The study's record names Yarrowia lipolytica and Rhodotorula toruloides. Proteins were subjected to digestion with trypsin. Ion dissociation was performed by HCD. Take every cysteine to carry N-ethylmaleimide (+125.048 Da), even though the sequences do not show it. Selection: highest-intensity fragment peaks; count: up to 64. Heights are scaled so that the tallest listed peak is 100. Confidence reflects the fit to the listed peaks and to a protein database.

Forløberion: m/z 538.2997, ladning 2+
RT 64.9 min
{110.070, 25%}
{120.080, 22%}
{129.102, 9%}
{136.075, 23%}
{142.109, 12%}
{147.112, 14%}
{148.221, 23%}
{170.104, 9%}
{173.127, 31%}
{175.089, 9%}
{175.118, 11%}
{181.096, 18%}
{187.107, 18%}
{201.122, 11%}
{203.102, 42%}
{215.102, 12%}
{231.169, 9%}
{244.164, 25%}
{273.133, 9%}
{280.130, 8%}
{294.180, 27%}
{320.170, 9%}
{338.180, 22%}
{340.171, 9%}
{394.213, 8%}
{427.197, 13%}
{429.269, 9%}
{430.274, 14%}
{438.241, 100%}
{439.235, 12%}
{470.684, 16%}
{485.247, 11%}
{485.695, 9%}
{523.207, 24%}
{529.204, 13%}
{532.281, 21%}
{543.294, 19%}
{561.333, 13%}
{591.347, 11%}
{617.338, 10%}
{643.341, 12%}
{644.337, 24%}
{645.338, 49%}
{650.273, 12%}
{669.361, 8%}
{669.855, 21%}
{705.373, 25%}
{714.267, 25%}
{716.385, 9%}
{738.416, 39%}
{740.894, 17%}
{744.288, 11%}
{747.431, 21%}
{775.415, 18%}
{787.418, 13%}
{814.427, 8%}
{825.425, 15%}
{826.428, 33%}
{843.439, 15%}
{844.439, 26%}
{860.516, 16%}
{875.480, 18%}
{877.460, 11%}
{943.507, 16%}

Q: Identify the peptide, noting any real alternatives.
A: SLHFLSFPK
Confidence: 99%
Not ruled out: n/a

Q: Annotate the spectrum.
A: 438.241 y7++, 738.416 y6+, 173.127 a2+, 244.164 y2+, 110.070 imm. H, 338.180 b3+, 120.080 imm. F, 875.480 y7+, 147.112 y1+, 201.122 b2+, 591.347 y5+, 485.247 b4+, 320.170 b3-H2O+, 129.102 y1-H2O+, 814.427 b7-H2O+

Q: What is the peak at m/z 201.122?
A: You are looking at b2+ at m/z 201.122, which corresponds to the first 2 residues (SL), charge 1+.

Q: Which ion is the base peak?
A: m/z 438.241 is assigned as y7++, that is, the last 7 residues (HFLSFPK), charge 2+.

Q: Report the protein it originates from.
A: Isoleucine--tRNA ligase, cytoplasmic (AAT19DRAFT_13446, A0A2T0AEL0, Rhodotorula toruloides), residues 841 to 849 (not unique: other genes encoding it, 3).

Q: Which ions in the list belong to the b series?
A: b2, b3 and b4.